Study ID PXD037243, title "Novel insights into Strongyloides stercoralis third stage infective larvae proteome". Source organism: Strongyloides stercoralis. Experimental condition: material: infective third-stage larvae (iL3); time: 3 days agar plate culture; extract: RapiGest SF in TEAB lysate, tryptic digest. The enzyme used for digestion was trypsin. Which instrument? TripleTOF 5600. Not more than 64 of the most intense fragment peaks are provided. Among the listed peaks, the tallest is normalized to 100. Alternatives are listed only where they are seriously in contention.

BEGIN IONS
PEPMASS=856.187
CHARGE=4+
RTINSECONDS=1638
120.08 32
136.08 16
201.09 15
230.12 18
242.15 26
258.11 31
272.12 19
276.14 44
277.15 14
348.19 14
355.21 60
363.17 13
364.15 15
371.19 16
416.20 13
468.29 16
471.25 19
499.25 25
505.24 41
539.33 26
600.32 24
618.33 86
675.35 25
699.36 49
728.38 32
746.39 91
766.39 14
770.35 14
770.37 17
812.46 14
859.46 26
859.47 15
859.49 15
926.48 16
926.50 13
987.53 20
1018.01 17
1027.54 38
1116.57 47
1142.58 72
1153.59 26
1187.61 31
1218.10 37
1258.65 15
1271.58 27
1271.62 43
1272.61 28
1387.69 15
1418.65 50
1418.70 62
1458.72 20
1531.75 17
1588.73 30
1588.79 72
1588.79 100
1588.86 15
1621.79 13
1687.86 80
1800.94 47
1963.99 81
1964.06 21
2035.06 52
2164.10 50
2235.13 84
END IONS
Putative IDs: {"FQSAAIGALQEAAEAYLVGLFEDTNLC(+57.02)AIHAK": 0.99}
Mods: carbamidomethylation on C27 | Molecular formula: C153H237N39O48S | Bonds covered: 27 of 31 | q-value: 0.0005 | Protein match: Histone H3 (A0A0K0E7W5) | Residues: 85-116 | Organism: Strongyloides stercoralis | Precursor neutral mass: 3420.719 Da
Ion assignments: 120.08 is imm(F) | 136.08 is imm(Y) | 201.09 is internal-EA | 230.12 is internal-SAA | 242.15 is internal-LQ | 258.11 is internal-QE | 272.12 is internal-EAA | 276.14 is b2+ | 277.15 is internal-YL | 348.19 is internal-AYL | 355.21 is y3+ | 363.17 is b3+ | 364.15 is internal-EAY | 371.19 is internal-LQE | 416.20 is b4-H2O+ | 468.29 is y4+ | 505.24 is b5+ | 539.33 is y5+ | 600.32 is b6-H2O+ | 618.33 is b6+ | 675.35 is b7+ | 699.36 is y6+ | 728.38 is b8-H2O+ | 746.39 is b8+ | 766.39 is y13++ | 812.46 is y7+ | 859.47 is b9+ | 926.50 is y8+ | 987.53 is b10+ | 1018.01 is y18++ | 1027.54 is y9+ | 1116.57 is b11+ | 1142.58 is y10+ | 1153.59 is y21++ | 1187.61 is b12+ | 1218.10 is y22++ | 1258.65 is b13+ | 1271.62 is y11+ | 1387.69 is b14+ | 1418.65 is y12+ | 1458.72 is b15+ | 1531.75 is y13+ | 1588.79 is y14+ | 1621.79 is b16+ | 1687.86 is y15+ | 1800.94 is y16+ | 1963.99 is y17+ | 2035.06 is y18+ | 2164.10 is y19+ | 2235.13 is y20+